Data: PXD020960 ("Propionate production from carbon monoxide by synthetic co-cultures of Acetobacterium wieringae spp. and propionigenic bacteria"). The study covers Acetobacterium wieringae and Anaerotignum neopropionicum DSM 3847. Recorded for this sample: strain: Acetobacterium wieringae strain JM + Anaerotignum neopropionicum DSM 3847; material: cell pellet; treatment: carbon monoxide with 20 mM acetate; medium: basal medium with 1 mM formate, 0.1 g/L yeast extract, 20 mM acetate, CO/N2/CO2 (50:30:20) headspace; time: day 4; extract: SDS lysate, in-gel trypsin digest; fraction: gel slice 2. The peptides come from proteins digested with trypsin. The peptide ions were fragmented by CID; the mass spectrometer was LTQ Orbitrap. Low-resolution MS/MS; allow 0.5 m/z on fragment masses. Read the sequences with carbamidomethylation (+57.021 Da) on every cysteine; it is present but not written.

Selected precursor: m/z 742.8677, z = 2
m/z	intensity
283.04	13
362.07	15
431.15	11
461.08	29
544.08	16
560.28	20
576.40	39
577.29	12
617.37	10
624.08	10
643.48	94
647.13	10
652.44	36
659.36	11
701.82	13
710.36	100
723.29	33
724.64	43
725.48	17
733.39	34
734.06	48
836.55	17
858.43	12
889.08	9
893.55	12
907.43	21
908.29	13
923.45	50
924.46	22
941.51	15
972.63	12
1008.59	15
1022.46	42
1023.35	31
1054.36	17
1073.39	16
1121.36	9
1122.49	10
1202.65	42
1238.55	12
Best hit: VM[+15.9949]ALLDKANTETY [confident, 99%]
Calculated monoisotopic mass: 1483.7228 Da; Bonds covered: 9 of 12; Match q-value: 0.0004; Neutral mass: 1483.721 Da; Peptide ends: one end was not made by the enzyme; Order not shown by the fragments: V1-M2, A3-L4, K7-A8
Ion assignments:
283.04	13	y2
362.07	15	unknown
431.15	11	b4
461.08	29	unknown
544.08	16	b5
560.28	20	unknown
576.40	39	unknown
577.29	12	unknown
617.37	10	unknown
624.08	10	unknown
643.48	94	unknown
647.13	10	unknown
652.44	36	b12++
659.36	11	b6
701.82	13	unknown
710.36	100	unknown
723.29	33	unknown
724.64	43	unknown
725.48	17	unknown
733.39	34	unknown
734.06	48	parent-H2O++
836.55	17	unknown
858.43	12	b8
889.08	9	unknown
893.55	12	unknown
907.43	21	unknown
908.29	13	unknown
923.45	50	unknown
924.46	22	unknown
941.51	15	y8
972.63	12	b9
1008.59	15	unknown
1022.46	42	unknown
1023.35	31	unknown
1054.36	17	y9
1073.39	16	b10
1121.36	9	unknown
1122.49	10	unknown
1202.65	42	b11
1238.55	12	y11